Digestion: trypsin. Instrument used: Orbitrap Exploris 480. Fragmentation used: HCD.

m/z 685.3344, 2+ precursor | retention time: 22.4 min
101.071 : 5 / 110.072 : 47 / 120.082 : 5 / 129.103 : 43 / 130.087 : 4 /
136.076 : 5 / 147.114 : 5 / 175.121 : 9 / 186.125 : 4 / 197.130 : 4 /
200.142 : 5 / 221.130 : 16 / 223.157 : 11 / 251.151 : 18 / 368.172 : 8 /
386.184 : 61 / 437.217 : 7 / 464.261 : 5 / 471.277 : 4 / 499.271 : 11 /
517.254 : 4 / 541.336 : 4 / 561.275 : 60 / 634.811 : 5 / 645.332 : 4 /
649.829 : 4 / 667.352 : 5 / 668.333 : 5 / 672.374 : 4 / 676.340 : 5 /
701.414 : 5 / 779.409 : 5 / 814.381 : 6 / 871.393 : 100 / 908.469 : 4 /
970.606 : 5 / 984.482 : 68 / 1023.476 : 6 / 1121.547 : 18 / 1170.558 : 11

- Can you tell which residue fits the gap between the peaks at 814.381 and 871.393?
  The peaks are 57.012 apart, matching glycine (G) with residue mass 57.021.

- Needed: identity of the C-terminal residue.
  The residue is arginine (R).

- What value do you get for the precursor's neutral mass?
  1368.654 Da [(m/z − 1.00728) × 2].

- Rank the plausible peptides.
  TFHLGEPYSYR - 99%

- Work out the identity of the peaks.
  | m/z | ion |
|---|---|
| 175.121 | y1 |
| 814.381 | y6 |
| 871.393 | y7 |
| 984.482 | y8 |
| 1121.547 | y9 |
| 561.275 | y9(2+) |
| 634.811 | y10(2+) |
| 386.184 | b3 |
| 499.271 | b4 |
| 368.172 | b3-H2O |
| 221.130 | a2 |
| 471.277 | a4 |
| 223.157 | internal HL-CO |
| 251.151 | internal HL |
| 437.217 | internal HLGE |
| 110.072 | H immonium |
| 120.082 | F immonium |
| 136.076 | Y immonium |
Looks chimeric with: AKFDETVDAAFR [z=2] - b2 200.142, y4 464.261, y7 779.409, y9 1023.476, y10 1170.558